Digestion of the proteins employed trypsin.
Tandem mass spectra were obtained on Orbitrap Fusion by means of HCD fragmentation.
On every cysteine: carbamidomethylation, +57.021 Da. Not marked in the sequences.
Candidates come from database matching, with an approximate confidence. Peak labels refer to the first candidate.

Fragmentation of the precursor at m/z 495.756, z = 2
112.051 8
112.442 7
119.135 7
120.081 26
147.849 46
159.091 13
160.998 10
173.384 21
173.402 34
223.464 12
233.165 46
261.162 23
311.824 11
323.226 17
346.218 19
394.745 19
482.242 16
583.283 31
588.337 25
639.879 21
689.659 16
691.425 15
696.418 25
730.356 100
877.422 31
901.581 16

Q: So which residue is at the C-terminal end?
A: R = arginine.

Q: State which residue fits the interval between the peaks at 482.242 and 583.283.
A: The match is threonine (T): gap 101.041, residue mass 101.048.

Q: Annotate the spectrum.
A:
y4: 482.242
y5: 583.283
y6: 730.356
y7: 877.422
b2: 261.162
a2: 233.165
Imm-F: 120.081

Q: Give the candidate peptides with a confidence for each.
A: IFFTGSYR (99%)

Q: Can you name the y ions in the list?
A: y4, y5, y6 and y7.